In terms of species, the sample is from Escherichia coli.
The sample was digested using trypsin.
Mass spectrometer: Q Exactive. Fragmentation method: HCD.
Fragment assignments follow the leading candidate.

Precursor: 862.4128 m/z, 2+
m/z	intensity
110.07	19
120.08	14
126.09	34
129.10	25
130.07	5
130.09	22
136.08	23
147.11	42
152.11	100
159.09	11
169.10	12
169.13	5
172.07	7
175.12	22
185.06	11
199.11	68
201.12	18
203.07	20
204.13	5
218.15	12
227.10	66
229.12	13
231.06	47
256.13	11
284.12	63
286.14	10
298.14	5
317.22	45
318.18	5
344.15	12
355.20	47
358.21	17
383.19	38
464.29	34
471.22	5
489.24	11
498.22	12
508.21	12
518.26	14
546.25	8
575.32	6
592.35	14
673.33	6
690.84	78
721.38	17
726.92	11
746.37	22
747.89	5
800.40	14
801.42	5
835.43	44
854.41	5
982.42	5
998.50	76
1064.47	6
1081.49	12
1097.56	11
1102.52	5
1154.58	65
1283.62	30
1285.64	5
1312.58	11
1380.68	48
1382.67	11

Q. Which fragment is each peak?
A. {"y1": 147.11, "y2": 317.22, "y3": 464.29, "y4": 592.35, "y5": 721.38, "y6": 835.43, "y7": 998.50, "y8": 1097.56, "y9": 1154.58, "y10": 1283.62, "y11": 1380.68, "y11^2+": 690.84, "b2": 231.06, "b3": 344.15, "y1-18": 129.10, "y1-17": 130.09, "y4-17": 575.32, "a2": 203.07, "int(PE-28)": 199.11, "int(DL-28)": 201.12, "int(PE)": 227.10, "int(DL)": 229.12, "int(PEG)": 284.12, "int(EGV)": 286.14, "int(FK(+42.01))": 318.18, "int(PEGV)": 383.19, "imm(F)": 120.08, "imm(K(ac)-17)": 126.09, "imm(Y)": 136.08}

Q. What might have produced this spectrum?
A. DDLPEGVYNEQFK(+42.01)K
Match confidence: 90%